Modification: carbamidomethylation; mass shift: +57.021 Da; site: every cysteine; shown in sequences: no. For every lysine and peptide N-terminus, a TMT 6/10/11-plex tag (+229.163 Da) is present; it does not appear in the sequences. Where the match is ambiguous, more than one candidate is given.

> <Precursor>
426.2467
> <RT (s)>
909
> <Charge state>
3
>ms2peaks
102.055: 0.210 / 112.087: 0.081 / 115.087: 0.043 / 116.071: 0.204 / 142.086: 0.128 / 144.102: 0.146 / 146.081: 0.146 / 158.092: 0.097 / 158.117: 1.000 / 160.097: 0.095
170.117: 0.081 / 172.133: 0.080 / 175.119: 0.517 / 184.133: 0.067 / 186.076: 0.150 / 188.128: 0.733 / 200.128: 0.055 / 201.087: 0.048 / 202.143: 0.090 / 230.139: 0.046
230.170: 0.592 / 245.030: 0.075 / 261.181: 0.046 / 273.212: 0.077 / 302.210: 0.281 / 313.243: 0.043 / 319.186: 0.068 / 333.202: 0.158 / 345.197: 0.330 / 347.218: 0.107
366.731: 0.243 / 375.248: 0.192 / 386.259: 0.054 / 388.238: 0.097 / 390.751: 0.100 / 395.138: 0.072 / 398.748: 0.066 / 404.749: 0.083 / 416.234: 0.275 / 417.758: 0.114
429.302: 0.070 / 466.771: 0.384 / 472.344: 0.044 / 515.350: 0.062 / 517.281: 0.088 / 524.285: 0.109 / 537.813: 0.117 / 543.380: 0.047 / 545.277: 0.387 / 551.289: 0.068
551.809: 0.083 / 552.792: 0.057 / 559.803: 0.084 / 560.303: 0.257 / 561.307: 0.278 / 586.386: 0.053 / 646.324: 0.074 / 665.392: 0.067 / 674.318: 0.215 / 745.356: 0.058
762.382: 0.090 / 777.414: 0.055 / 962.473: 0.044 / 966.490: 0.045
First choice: DAEEAKR
Probability correct: 0.99
Modifications: only the fixed ones
Molecular formula: C48[13C]8H95N13[15N]2O18
Cleavages seen: 6 of 6
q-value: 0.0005
Peak identities:
mz,ion
102.055,Imm-E
112.087,Imm-R-NH3
158.092,y1-NH3
175.119,y1
230.170,tag ion
302.210,y3++
345.197,b1
366.731,y4++
388.238,a2
416.234,b2
466.771,y6++
515.350,y2-NH3
517.281,a3
545.277,b3
551.809,b6++
586.386,y3-NH3
646.324,a4
674.318,b4
745.356,b5

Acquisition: Organism: Mus musculus. Sample details: strain: C57BL/6 background; material: tibialis anterior muscle; health: mixed: healthy and Duchenne muscular dystrophy models; multiplexed genotypes: wild type, mdx, mdx52 (3 mice each); fraction: IEF fraction 57. For digestion, trypsin was used. Tandem mass spectra were obtained on Q Exactive by means of HCD fragmentation.